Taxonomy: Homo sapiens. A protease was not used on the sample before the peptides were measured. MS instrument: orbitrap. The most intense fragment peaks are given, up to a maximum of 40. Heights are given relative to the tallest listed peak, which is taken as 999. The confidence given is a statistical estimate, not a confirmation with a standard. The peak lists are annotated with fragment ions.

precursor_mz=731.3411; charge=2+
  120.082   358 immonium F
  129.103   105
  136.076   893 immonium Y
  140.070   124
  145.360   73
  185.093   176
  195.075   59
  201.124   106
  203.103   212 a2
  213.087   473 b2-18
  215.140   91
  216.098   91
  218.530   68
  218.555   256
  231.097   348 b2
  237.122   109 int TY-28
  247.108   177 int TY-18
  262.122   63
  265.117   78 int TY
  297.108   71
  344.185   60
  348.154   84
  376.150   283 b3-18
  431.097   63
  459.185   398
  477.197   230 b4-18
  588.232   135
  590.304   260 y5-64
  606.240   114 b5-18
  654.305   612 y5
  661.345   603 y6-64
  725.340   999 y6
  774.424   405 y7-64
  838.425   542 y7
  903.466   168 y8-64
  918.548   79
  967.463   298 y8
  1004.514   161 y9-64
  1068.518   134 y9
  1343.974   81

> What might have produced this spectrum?
ETYTEIAGM(ox)QRF - very high

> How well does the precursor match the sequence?
Theoretical m/z = 731.3376, thus error = +4.8 ppm.

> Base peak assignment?
Ion y6 is the peak at m/z 725.340: the last 6 residues (AGMQRF), charge 1+.